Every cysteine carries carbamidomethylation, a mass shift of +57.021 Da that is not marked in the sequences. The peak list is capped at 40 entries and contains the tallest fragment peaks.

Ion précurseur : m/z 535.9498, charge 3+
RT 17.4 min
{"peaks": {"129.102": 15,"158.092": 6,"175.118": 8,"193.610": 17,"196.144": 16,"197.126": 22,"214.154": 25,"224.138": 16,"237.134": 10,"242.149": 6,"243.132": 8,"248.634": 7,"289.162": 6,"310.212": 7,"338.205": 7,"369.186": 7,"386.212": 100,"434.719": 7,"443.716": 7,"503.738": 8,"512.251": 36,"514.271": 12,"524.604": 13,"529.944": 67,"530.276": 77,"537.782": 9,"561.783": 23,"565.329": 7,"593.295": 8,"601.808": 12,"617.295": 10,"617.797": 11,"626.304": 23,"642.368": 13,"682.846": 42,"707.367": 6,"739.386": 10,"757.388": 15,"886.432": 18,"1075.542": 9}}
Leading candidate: QLIEVHEDKQPGGR
How sure: high
Mods: none
Molecular formula: C68H112N22O23
Theoretical neutral mass: 1604.8271 Da
Mass error: +0.3 ppm
Intensity explained: 88%
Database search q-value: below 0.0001
Source protein: long-chain-fatty-acid--CoA ligase (acs-4, Q20121)
Position in protein: 116-129
Observed mass: 1604.828 Da
Assigned peaks: y1-NH3 158.092, y1 175.118, y4 2+ 193.610, a2 214.154, b2-H2O 224.138, int(VH) 237.134, b2 242.149, int(IE) 243.132, y3 289.162, b3-NH3 338.205, y4-NH3 369.186, y4 386.212, y8-H2O 2+ 434.719, y8 2+ 443.716, y9-NH3 2+ 503.738, y9 2+ 512.251, y5 514.271, precursor-H2O 3+ 529.944, precursor-NH3 3+ 530.276, b9-H2O 2+ 537.782, y10 2+ 561.783, b5-H2O 565.329, b10-H2O 2+ 601.808, y11-H2O 2+ 617.295, y11-NH3 2+ 617.797, y11 2+ 626.304, y6 642.368, y12 2+ 682.846, b13-H2O 2+ 707.367, y13 2+ 739.386, y7 757.388, y8 886.432, b9-NH3 1075.542

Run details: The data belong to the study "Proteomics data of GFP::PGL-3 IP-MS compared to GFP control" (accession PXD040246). The biological source of the sample is Caenorhabditis elegans. Sample details: material: embryos; treatment: heat stress (26 °C); extract: GFP-Trap immunoprecipitation. Protein digestion was performed with trypsin. Data were collected with HCD fragmentation on Orbitrap Exploris 480.